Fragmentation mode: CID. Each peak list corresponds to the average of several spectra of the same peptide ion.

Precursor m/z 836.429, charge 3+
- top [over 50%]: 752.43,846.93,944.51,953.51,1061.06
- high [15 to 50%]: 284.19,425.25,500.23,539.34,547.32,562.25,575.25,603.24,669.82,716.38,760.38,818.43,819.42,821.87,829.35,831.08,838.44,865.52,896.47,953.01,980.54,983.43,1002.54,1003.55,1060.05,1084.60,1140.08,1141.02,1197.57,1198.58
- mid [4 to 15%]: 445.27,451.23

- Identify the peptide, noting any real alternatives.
  LDC(+57.02)DVLVGHNISGFDLDVLLHR (confidence 99%)

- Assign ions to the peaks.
  425.25 (y3+) | 562.25 (b10++) | 603.24 (b5+) | 752.43 (y6+) | 760.38 (y20+++) | 818.43 (y14++) | 821.87 (b15++) | 838.44 (y15-NH3++) | 846.93 (y15++) | 865.52 (y7+) | 896.47 (y16++) | 944.51 (y17-NH3++) | 953.01 (y17++) | 953.51 (y17++ isotope) | 980.54 (y8+) | 1002.54 (y18++) | 1060.05 (y19++) | 1140.08 (y20++) | 1197.57 (y21++)